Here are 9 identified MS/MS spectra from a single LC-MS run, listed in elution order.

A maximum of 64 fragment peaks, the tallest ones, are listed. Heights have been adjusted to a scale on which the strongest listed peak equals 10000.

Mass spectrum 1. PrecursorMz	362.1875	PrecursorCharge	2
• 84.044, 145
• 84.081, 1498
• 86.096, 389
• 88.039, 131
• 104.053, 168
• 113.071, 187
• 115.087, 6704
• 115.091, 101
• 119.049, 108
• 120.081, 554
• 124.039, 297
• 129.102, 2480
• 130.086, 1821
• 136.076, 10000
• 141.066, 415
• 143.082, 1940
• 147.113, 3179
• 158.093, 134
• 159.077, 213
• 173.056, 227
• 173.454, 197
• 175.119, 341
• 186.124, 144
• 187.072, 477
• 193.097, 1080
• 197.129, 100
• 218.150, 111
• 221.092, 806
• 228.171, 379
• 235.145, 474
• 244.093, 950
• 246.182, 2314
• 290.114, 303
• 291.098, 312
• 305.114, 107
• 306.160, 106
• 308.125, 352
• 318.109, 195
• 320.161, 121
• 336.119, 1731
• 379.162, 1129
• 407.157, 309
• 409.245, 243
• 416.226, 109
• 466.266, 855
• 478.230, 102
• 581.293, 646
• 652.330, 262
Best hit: AADGYVK, 0.99
Protein match: Urocanate reductase (HMPREF0397_1462, D5RE27)
Matched peaks: 147.113 y(1) | 246.182 y(2) | 409.245 y(3) | 466.266 y(4) | 581.293 y(5) | 652.330 y(6) | 143.082 b(2) | 129.102 y(1)-18 | 130.086 y(1)-17 | 228.171 y(2)-18 | 115.087 a(2) | 159.077 int AD-28 | 173.056 int DG | 187.072 int AD | 193.097 int GY-28 | 221.092 int GY | 244.093 int ADG | 320.161 int GYV | 336.119 int DGY | 407.157 int ADGY | 84.081 immonium K-17 | 88.039 immonium D | 136.076 immonium Y

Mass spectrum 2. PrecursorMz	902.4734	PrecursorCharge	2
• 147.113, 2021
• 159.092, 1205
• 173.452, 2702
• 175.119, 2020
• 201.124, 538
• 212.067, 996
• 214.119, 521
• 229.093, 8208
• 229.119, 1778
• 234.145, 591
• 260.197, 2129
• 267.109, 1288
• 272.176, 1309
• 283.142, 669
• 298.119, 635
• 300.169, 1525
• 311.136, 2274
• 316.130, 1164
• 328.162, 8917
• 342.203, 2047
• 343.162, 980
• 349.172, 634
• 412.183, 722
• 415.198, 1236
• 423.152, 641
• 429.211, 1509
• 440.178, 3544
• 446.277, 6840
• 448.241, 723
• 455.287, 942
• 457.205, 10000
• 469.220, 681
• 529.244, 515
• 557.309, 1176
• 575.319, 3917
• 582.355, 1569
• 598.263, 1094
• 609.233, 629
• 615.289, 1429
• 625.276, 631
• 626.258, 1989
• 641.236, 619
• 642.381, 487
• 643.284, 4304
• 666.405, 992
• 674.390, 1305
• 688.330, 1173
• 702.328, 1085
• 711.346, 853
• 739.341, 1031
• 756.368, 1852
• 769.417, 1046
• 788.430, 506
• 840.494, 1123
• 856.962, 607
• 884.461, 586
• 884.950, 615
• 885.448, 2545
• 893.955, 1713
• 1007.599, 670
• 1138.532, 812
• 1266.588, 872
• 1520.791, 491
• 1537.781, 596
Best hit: HEC(cam)VDRVIEAGHILR, 0.90
Protein match: Phosphate acetyltransferase (pta, D5RD20)
Matched peaks: 175.119 y(1) | 666.405 y(6) | 1007.599 y(9) | 582.355 y(10)(2+) | 769.417 y(13)(2+) | 267.109 b(2) | 641.236 b(5) | 1138.532 b(9) | 1266.588 b(11) | 702.328 b(12)(2+) | 1520.791 y(13)-17 | 893.955 p-17(2+)

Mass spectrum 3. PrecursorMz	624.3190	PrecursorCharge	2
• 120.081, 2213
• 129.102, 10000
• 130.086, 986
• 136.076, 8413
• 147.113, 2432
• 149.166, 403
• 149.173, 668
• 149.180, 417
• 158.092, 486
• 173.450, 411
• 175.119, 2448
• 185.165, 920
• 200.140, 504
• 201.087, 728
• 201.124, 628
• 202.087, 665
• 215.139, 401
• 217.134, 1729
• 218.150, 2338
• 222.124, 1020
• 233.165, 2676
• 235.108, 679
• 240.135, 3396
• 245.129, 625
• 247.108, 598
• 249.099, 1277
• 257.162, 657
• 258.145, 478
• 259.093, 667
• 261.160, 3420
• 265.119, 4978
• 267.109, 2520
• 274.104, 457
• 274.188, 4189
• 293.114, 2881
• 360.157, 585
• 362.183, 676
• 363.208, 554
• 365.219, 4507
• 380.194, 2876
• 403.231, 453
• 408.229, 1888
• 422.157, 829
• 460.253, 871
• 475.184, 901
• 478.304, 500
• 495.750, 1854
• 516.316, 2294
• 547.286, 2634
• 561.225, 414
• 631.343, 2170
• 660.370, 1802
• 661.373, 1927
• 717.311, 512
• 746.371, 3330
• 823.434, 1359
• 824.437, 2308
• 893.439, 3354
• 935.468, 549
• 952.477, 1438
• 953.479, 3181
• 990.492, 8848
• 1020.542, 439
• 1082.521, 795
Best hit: EKPFDDIEVR, 0.99
Protein match: ABC transporter, substrate-binding protein, family 5 (dppA, D5RB36)
Matched peaks: 175.119 y(1) | 274.188 y(2) | 403.231 y(3) | 516.316 y(4) | 631.343 y(5) | 746.371 y(6) | 893.439 y(7) | 990.492 y(8) | 495.750 y(8)(2+) | 258.145 b(2) | 158.092 y(1)-17 | 257.162 y(2)-17 | 240.135 b(2)-18 | 360.157 int PFD | 475.184 int PFDD | 717.311 int PFDDIE | 120.081 immonium F
Likely interfering peptide: YEEYLSGEVR [z=2] - 293.114 b(2) | 422.157 b(3) | 460.253 y(4) | 547.286 y(5) | 660.370 y(6) | 823.434 y(7) | 952.477 y(8)

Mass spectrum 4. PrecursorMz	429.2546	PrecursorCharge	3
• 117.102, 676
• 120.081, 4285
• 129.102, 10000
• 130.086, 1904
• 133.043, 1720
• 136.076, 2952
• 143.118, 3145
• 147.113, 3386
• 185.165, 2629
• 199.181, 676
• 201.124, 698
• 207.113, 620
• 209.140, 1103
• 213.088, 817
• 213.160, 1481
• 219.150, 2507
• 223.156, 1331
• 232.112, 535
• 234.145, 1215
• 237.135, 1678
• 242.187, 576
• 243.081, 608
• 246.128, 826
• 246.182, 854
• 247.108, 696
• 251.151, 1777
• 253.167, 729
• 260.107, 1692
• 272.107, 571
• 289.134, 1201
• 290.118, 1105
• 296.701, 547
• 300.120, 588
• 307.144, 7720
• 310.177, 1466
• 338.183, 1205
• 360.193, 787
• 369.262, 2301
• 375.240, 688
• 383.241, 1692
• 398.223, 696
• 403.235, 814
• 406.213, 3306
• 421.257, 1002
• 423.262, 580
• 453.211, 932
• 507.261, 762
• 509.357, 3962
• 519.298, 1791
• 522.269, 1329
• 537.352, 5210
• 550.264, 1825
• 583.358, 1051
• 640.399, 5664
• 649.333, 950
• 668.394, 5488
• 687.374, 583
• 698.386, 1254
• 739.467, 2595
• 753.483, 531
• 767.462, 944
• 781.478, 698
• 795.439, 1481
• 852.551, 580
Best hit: VIRPAMVIVC(cam)K, 0.99
Protein match: Protein GrpE (grpE, Q8RH07)
Matched peaks: 147.113 y(1) | 307.144 y(2) | 406.213 y(3) | 519.298 y(4) | 213.160 b(2) | 369.262 b(3) | 537.352 b(5) | 668.394 b(6) | 767.462 b(7) | 129.102 y(1)-18 | 130.086 y(1)-17 | 289.134 y(2)-18 | 290.118 y(2)-17 | 185.165 a(2) | 509.357 a(5) | 640.399 a(6) | 739.467 a(7) | 133.043 immonium C(cam)
Likely interfering peptide: IKFVPDSLHVK [z=3] - 242.187 b(2) | 246.182 y(2) | 383.241 y(3) | 583.358 y(5) | 698.386 y(6) | 795.439 y(7)

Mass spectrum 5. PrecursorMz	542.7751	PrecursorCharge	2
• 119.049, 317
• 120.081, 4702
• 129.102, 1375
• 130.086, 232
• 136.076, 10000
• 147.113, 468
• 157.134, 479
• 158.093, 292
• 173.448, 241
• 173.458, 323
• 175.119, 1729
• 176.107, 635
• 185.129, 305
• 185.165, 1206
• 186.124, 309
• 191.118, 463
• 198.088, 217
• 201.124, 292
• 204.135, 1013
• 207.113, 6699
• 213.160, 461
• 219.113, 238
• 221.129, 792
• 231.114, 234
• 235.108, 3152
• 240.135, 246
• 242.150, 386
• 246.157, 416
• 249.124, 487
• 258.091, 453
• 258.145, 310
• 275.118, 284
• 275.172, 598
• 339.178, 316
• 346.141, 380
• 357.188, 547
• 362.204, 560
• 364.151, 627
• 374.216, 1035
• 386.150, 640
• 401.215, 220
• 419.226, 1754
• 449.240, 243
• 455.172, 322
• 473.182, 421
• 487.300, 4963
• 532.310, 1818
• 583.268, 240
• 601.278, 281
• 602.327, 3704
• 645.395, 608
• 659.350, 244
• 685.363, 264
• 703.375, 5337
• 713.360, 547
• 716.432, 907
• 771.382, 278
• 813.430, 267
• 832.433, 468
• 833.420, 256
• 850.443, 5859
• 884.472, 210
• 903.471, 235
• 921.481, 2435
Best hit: YAFTDIQAR, 0.99
Protein match: DNA gyrase subunit A (gyrA, D5RE79)
Matched peaks: 175.119 y(1) | 246.157 y(2) | 374.216 y(3) | 487.300 y(4) | 602.327 y(5) | 703.375 y(6) | 850.443 y(7) | 921.481 y(8) | 235.108 b(2) | 158.093 y(1)-17 | 357.188 y(3)-17 | 685.363 y(6)-18 | 832.433 y(7)-18 | 833.420 y(7)-17 | 903.471 y(8)-18 | 207.113 a(2) | 191.118 int AF-28 | 219.113 int AF | 221.129 int FT-28 | 231.114 int FT-18 | 242.150 int IQ | 249.124 int FT | 346.141 int FTD-18 | 364.151 int FTD | 120.081 immonium F | 136.076 immonium Y
Likely interfering peptide: LVKPC(cam)QSVAILGSAGK [z=3] - 147.113 y(1) | 204.135 y(2) | 213.160 b(2) | 275.172 y(3) | 362.204 y(4) | 419.226 y(5) | 532.310 y(6) | 645.395 y(7) | 716.432 y(8) | 813.430 b(7)

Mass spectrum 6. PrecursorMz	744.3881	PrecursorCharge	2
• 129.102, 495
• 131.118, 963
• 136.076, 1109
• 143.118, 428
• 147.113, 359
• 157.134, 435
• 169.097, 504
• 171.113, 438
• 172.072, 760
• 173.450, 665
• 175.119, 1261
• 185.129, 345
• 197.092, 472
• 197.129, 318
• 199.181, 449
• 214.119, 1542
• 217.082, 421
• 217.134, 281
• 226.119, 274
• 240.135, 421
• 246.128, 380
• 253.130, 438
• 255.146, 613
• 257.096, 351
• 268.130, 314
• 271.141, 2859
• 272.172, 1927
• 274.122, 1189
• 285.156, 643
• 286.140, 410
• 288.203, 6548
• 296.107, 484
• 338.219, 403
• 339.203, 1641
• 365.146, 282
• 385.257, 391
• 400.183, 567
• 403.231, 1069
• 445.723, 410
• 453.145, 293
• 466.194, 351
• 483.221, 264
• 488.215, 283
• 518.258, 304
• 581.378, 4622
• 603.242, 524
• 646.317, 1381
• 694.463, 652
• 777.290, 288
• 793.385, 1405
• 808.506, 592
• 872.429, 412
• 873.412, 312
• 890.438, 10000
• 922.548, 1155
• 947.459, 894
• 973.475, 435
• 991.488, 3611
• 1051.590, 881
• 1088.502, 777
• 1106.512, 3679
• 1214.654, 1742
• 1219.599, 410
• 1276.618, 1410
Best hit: LC(cam)YENNIPVIPR, 0.99
Protein match: Putative glycolate oxidase, subunit GlcD (glcD, D5REL4)
Matched peaks: 175.119 y(1) | 272.172 y(2) | 385.257 y(3) | 581.378 y(5) | 694.463 y(6) | 808.506 y(7) | 922.548 y(8) | 1051.590 y(9) | 1214.654 y(10) | 274.122 b(2) | 255.146 y(2)-17 | 777.290 b(6)-17 | 246.128 a(2) | 453.145 int C(cam)YE | 136.076 immonium Y
Likely interfering peptide: VNGLDTPFGADDIR [z=2] - 214.119 b(2) | 271.141 b(3) | 288.203 y(2) | 403.231 y(3) | 518.258 y(4) | 646.317 y(6) | 793.385 y(7) | 890.438 y(8) | 991.488 y(9) | 1106.512 y(10) | 1219.599 y(11) | 1276.618 y(12)

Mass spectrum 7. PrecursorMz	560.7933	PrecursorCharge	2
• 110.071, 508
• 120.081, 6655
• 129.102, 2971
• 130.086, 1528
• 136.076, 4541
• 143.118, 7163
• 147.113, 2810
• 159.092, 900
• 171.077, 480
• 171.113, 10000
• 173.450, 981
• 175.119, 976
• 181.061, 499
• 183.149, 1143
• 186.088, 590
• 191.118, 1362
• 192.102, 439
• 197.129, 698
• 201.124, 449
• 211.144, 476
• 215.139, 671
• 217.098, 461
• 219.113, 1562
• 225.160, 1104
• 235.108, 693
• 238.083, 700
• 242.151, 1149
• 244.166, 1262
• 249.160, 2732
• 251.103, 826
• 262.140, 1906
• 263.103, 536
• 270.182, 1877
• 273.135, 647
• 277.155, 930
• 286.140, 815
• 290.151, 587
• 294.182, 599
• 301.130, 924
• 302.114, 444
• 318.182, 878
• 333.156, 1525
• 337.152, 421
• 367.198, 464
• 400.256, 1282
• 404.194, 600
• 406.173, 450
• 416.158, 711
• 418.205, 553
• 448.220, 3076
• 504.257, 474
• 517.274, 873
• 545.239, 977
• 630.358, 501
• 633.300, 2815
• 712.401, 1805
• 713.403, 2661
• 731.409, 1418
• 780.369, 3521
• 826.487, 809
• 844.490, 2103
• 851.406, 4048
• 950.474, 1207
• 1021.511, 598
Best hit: VAVAFANWDK, 0.99
Protein match: Pyridoxamine 5'-phosphate oxidase family protein (pdxH2, D5RCF9)
Matched peaks: 147.113 y(1) | 262.140 y(2) | 448.220 y(3) | 633.300 y(5) | 780.369 y(6) | 851.406 y(7) | 950.474 y(8) | 1021.511 y(9) | 171.113 b(2) | 270.182 b(3) | 129.102 y(1)-18 | 130.086 y(1)-17 | 545.239 y(4)-17 | 143.118 a(2) | 186.088 int AN | 191.118 int AF-28 | 219.113 int AF | 242.151 int AVA | 273.135 int NW-28 | 290.151 int AFA | 301.130 int NW | 302.114 int WD | 318.182 int VAF | 333.156 int FAN | 404.194 int AFAN | 416.158 int NWD | 120.081 immonium F | 159.092 immonium W

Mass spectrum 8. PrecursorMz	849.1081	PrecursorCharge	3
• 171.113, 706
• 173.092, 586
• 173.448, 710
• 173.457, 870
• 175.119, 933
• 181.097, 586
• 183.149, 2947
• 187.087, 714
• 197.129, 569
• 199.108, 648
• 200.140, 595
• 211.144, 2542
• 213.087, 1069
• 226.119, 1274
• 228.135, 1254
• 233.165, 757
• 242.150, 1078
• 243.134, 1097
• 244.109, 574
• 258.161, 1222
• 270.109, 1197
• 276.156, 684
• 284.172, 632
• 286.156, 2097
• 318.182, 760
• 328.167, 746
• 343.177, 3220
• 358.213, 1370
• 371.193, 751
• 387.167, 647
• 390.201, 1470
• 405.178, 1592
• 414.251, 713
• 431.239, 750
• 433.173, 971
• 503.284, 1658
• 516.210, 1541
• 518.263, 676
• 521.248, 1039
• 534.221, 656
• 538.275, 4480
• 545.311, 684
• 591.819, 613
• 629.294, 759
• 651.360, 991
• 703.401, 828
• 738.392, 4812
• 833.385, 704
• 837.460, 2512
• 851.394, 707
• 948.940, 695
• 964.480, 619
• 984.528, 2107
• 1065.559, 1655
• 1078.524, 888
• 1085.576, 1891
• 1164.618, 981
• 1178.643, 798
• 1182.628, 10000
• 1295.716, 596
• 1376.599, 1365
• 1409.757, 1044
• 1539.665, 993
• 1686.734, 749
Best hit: ATPDGYTIGFINLPTFVSLPHER, 0.99
Protein match: Recombinase RecA (HMPREF0397_1072, D5RCY7)
Matched peaks: 175.119 y(1) | 538.275 y(4) | 651.360 y(5) | 738.392 y(6) | 837.460 y(7) | 984.528 y(8) | 1085.576 y(9) | 1182.628 y(10) | 591.819 y(10)(2+) | 1295.716 y(11) | 1409.757 y(12) | 173.092 b(2) | 521.248 y(4)-17 | 1164.618 y(10)-18 | 242.150 a(3) | 171.113 int IG | 181.097 int TP-18 | 183.149 int LP-28 | 199.108 int TP | 200.140 int IN-28 | 211.144 int LP | 213.087 int PD | 228.135 int IN | 270.109 int PDG | 318.182 int IGF | 433.173 int PDGY | 534.221 int PDGYT
Likely interfering peptide: GAIEFLSQFSILNEK [z=2] - 276.156 y(2) | 371.193 b(4) | 390.201 y(3) | 503.284 y(4) | 518.263 b(5) | 703.401 y(6) | 1065.559 y(9) | 1178.643 y(10)

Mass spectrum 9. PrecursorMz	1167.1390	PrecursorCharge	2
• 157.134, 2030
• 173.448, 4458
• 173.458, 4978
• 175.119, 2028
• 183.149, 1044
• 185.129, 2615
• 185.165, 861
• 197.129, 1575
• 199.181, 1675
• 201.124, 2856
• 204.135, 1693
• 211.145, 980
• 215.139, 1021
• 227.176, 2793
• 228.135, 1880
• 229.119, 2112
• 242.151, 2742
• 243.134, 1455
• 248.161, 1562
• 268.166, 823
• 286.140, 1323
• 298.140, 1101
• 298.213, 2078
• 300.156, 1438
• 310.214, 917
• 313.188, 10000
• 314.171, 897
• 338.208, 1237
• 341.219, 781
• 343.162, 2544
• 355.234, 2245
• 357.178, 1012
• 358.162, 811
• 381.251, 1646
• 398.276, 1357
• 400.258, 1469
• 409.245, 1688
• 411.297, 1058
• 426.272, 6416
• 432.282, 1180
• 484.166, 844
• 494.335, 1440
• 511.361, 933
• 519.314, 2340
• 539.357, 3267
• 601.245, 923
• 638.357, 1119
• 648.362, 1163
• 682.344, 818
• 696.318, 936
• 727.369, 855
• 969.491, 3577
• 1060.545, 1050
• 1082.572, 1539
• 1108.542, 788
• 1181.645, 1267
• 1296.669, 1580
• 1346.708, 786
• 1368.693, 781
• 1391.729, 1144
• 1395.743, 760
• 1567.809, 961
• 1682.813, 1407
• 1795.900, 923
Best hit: ALQLLINGDVDVIGTYESAITK, 0.99
Protein match: Phosphate/phosphite/phosphonate ABC transporter, periplasmic binding protein (phnD, D5RCG2)
Matched peaks: 248.161 y(2) | 432.282 y(4) | 519.314 y(5) | 648.362 y(6) | 969.491 y(9) | 1082.572 y(10) | 1181.645 y(11) | 1296.669 y(12) | 1395.743 y(13) | 185.129 b(2) | 313.188 b(3) | 426.272 b(4) | 539.357 b(5) | 409.245 b(4)-17 | 157.134 a(2) | 398.276 a(4) | 511.361 a(5) | 314.171 int VDV | 341.219 int LIN | 355.234 int LQL

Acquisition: The sample is from Fusobacterium nucleatum subsp. nucleatum ATCC 23726. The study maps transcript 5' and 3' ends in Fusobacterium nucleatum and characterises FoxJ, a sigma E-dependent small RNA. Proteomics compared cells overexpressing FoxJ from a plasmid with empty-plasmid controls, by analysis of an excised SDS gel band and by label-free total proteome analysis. Sample details: strain: ATCC 23726; material: cells; genome: NZ_CP028109.1. The protein sample was treated with trypsin for digestion. These are HCD spectra acquired on Orbitrap Fusion.